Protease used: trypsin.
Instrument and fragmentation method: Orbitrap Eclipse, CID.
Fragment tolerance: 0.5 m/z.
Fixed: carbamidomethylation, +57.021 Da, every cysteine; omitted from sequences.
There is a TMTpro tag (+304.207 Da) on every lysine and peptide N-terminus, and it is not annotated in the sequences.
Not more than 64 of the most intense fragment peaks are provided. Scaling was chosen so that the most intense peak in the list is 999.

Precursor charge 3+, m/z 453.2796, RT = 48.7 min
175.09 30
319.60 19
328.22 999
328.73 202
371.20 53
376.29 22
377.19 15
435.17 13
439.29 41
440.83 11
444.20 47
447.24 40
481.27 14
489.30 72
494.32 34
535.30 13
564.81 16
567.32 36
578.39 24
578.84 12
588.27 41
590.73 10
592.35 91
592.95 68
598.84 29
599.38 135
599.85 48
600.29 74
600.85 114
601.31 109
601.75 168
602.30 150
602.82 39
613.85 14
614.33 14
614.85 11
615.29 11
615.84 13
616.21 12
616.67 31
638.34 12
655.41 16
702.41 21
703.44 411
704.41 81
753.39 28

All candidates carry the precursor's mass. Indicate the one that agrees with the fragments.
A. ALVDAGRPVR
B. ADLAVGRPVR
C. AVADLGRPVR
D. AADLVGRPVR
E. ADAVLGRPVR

The answer is A, ALVDAGRPVR.

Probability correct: 99%
Explained peaks: 175.09 y1 | 371.20 y3 | 655.41 y6 | 328.22 y6²⁺ | 376.29 b1 | 489.30 b2 | 588.27 b3 | 703.44 b4 | 494.32 b7²⁺ | 592.35 b9²⁺ | 567.32 y5-NH3 | 753.39 y7-NH3 | 704.41 b4 iso1